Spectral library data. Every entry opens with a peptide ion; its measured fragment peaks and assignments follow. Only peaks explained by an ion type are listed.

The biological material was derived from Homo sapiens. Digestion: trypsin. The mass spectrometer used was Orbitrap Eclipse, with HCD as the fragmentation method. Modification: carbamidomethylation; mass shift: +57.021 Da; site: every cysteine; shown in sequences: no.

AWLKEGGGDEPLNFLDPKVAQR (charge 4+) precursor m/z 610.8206
120.081 ... 10% = imm(F)
175.119 ... 10% = y1
230.128 ... 30% = a2
258.124 ... 46% = b2
325.187 ... 12% = internal PLN
349.719 ... 100% = y6 2+
374.213 ... 11% = y3
466.599 ... 19% = y12 3+
473.282 ... 22% = y4
594.328 ... 28% = y10 2+
650.870 ... 18% = y11 2+
690.686 ... 11% = y19 3+
698.426 ... 64% = y6
699.402 ... 80% = y12 2+
728.380 ... 16% = y20 3+
728.716 ... 25% = y20 3+ iso1
796.437 ... 10% = y7-NH3
813.451 ... 25% = y7
914.427 ... 25% = b9
926.535 ... 16% = y8
971.472 ... 10% = y18 2+
1043.470 ... 24% = b10
Conf.: secure, 99%

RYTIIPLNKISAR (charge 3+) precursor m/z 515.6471
201.125 ... 16% = internal IS
333.189 ... 14% = y3
446.277 ... 38% = y4
449.782 ... 35% = y8 2+
509.972 ... 13% = p-NH3 3+
534.311 ... 63% = b4
574.375 ... 22% = y5
647.393 ... 100% = b5
688.416 ... 52% = y6
801.498 ... 16% = y7
857.531 ... 17% = b7
898.555 ... 46% = y8
971.577 ... 20% = b8
Conf.: secure, 99%